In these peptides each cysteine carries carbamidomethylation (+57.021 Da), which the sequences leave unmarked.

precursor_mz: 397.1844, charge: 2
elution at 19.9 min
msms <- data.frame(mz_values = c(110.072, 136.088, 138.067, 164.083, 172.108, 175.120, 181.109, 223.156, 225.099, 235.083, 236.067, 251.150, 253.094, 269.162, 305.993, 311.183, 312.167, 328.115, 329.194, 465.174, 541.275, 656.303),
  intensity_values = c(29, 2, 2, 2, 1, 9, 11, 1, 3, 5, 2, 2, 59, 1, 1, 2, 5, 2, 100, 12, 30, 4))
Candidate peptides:
1. HDPDPGR, probability 95%
Precursor mass error: +3.5 ppm
Intensity explained: 91%
Bond coverage: 4 of 6
Neutral mass: 792.354 Da
Order not fixed by the main ion series: P3-D4, P5-G6
Fragment annotation:
immonium H 110.072
y1 175.120
a2 225.099
b2-18 235.083
b2 253.094
y3-18 311.183
y3-17 312.167
int. DPD 328.115
y3 329.194
b4 465.174
y5 541.275
y6 656.303

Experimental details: The specimen is from Homo sapiens. Ion dissociation was performed by HCD.